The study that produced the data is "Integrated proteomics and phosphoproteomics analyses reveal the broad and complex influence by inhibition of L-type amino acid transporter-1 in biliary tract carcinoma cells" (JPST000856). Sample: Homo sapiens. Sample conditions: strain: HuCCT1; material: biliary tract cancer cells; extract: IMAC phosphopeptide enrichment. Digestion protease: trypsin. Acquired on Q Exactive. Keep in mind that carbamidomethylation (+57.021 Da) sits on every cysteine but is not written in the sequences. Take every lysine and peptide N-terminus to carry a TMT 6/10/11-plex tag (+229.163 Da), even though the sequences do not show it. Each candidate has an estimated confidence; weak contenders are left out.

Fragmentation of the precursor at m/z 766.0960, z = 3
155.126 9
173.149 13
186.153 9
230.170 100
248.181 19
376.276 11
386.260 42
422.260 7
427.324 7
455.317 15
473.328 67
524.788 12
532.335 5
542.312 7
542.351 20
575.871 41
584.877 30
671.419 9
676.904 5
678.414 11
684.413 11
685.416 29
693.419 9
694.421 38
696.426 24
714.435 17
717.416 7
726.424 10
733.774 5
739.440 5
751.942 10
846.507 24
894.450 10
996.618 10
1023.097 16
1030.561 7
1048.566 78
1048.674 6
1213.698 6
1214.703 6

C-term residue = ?
K, lysine.

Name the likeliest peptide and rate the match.
SKGDSDPKPGS[Phospho]PK, confident

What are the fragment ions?
cleaved tag 230.170; y1 376.276; y2-H2O 455.317; y2 473.328; b6 2+ 524.788; y3-H3PO4 542.351; y7-H3PO4 2+ 575.871; y9-H3PO4 2+ 676.904; y5-H3PO4 696.426; b8 2+ 751.942; b4 846.507; b6-H2O 1030.561; b6 1048.566